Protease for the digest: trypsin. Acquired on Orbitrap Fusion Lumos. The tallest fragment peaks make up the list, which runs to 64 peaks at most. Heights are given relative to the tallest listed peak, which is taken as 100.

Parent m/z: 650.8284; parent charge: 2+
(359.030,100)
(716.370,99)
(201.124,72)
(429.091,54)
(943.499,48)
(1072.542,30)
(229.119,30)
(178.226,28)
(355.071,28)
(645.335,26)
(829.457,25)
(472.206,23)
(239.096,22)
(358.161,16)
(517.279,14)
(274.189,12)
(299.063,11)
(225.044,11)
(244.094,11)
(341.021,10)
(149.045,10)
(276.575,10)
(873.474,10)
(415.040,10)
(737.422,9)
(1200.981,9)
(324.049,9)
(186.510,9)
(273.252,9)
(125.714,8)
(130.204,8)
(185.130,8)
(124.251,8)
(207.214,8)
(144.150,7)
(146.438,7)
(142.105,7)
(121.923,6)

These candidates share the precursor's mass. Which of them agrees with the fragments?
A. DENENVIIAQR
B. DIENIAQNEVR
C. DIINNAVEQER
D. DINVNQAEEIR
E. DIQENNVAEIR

Option B, DIENIAQNEVR. Matched fragment ions of the b and y series: 0 for A, 10 for B, 2 for C, 2 for D and 2 for E.

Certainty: 99%
Interpreted peaks:
int(IA)	185.130
a2	201.124
b2	229.119
int(EN)	244.094
y2	274.189
b3	358.161
b4	472.206
y4	517.279
y5	645.335
y6	716.370
y7	829.457
y8	943.499
y9	1072.542